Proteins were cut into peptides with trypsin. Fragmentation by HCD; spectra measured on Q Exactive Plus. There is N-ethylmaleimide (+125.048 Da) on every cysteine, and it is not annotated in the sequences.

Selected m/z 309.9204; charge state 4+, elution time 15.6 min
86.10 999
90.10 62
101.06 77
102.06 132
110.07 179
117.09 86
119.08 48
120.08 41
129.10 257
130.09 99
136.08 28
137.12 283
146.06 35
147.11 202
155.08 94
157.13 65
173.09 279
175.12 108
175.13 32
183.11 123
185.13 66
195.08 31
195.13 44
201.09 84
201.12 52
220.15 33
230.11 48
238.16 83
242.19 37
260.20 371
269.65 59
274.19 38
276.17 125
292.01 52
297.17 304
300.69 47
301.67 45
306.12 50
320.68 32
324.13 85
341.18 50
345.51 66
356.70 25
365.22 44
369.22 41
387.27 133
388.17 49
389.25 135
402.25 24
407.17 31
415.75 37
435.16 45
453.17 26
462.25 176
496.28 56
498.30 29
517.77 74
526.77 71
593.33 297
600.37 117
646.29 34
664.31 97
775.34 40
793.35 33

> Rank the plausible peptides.
IAEGEHPKDIK 0.99

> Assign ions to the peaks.
86.10: imm. L/I | 102.06: imm. E | 110.07: imm. H | 129.10: y1-H2O | 130.09: y1-NH3 | 147.11: y1 | 157.13: a2 | 185.13: b2 | 242.19: y2-H2O | 260.20: y2 | 300.69: y5 2+ | 306.12: int. GEH-H2O | 324.13: int. GEH | 341.18: int. PKD | 369.22: y6 2+ | 453.17: int. EGEH | 462.25: y8 2+ | 517.77: y9-H2O 2+ | 526.77: y9 2+ | 600.37: y5

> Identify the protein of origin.
dolichyl-diphosphooligosaccharide--protein glycotransferase (Stt3B, Q7KN63), residues 656 to 666.

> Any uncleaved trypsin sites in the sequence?
Yes: after K8 (1 in all).

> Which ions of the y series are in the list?
y1, y2, y5, y6, y8 and y9.